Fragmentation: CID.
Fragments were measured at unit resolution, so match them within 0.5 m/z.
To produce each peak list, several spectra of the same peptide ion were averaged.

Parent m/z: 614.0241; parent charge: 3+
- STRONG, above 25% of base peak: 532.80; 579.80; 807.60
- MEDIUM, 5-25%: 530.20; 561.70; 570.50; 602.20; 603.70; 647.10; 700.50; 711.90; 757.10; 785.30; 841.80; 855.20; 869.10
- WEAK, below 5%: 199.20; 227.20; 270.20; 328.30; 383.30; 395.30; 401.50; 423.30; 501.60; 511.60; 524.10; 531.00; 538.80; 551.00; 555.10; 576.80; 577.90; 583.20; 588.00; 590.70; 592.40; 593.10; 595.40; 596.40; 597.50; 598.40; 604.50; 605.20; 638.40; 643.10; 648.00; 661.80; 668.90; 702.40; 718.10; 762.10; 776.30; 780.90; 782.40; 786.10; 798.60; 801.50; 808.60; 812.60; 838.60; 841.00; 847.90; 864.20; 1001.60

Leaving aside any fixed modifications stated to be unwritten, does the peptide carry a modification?
No.

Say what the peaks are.
y5 = 638.40; y9 2+ = 551.00; y11 2+ = 643.10; y12 2+ = 700.50; y13 2+ = 757.10; y14 2+ = 807.60; y15 2+ = 864.20; b2 = 227.20; b11 2+ = 602.20; y14-H2O 2+ = 798.60; y14-H2O 3+ = 532.80; y15-H2O 3+ = 570.50; a2 = 199.20

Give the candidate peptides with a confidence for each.
LLTLDAIVAEYHLQLK (confidence 99%)

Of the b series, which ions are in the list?
b2 and b11.

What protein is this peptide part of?
Nucleoporin nup120 (nup120, O43044), residues 1103 to 1118.